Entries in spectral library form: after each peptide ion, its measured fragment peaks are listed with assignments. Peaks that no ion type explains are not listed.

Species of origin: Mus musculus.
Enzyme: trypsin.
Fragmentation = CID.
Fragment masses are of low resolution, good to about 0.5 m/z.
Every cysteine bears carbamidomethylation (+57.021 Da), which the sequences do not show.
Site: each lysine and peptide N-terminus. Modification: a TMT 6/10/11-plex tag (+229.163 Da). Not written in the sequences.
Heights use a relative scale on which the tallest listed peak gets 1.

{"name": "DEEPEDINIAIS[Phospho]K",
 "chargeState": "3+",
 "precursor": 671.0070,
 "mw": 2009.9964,
 "msms": [[376.22, 0.40, "y(1)+"], [445.22, 0.18, "y(2)-H3PO4+"], [472.55, 0.11, "b(6)++"], [477.76, 0.12, "y(6)++"], [529.28, 0.64, "b(7)++"], [543.20, 0.89, "y(2)+"], [558.23, 0.27, "y(3)-H3PO4+"], [586.30, 0.67, "b(8)++"], [603.16, 0.29, "b(3)+"], [604.34, 0.11, "b(3)+ M+1"], [643.08, 1.00, "b(9)++"], [656.12, 0.64, "y(3)+ or y(9)++"], [678.27, 0.83, "b(10)++"], [727.22, 0.53, "y(4)+"], [728.31, 0.15, "y(4)+ M+1"], [734.82, 0.70, "b(11)++"], [769.29, 0.34, "y(11)++ or b(12)-H3PO4++"], [818.52, 0.31, "b(12)++"], [944.21, 0.28, "b(6)+"], [945.26, 0.10, "b(6)+ M+1"], [1057.21, 0.15, "b(7)+"], [1171.25, 0.24, "b(8)+"]]}
Probability: 99%